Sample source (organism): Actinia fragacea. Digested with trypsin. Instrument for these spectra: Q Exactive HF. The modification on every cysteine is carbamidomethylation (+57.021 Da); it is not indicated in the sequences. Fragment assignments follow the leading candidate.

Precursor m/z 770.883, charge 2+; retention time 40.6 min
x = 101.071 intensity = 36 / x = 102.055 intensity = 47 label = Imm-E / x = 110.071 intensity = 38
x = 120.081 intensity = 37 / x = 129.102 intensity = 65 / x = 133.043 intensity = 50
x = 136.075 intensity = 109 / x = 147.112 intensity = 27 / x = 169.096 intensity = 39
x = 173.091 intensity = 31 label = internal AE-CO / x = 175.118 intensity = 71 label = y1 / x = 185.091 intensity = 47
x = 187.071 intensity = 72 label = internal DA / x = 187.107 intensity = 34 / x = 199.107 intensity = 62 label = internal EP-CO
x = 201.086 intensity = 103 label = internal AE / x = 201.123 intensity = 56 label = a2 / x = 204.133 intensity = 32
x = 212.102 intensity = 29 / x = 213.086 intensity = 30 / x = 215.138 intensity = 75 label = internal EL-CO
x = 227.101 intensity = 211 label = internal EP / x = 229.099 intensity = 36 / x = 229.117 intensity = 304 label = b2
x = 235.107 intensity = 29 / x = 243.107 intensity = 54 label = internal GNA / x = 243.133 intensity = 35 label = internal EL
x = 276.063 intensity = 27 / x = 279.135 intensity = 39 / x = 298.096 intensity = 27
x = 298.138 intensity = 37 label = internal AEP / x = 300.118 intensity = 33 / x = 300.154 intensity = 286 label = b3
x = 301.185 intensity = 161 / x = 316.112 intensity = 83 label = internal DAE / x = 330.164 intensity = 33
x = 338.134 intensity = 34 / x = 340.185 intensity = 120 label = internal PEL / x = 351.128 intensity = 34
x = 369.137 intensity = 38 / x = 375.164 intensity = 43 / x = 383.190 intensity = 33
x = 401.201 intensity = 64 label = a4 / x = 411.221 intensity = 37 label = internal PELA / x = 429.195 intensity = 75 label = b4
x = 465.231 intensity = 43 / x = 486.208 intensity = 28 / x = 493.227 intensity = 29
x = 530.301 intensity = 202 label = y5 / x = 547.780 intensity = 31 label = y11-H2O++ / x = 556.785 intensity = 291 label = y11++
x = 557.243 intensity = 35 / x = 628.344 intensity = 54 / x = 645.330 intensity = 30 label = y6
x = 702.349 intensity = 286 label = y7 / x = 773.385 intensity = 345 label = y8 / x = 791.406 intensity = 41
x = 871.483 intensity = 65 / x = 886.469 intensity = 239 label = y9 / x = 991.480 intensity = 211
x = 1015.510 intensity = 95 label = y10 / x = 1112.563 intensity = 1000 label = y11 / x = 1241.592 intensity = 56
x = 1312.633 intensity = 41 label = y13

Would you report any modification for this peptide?
Nope.

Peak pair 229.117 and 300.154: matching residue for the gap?
The residue matching the gap of 71.037 is alanine (A), residue mass 71.037.

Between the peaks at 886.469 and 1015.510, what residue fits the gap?
The spacing comes out at 129.041. That corresponds to glutamate (E), residue mass 129.043.

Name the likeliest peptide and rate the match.
  IDAEPELAGDGNALR [99%]

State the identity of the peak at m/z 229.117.
The signal at m/z 229.117 is annotated b2: the first 2 residues (ID), charge 1+.

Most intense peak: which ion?
m/z 1112.563, ion y11, the last 11 residues (PELAGDGNALR), charge 1+.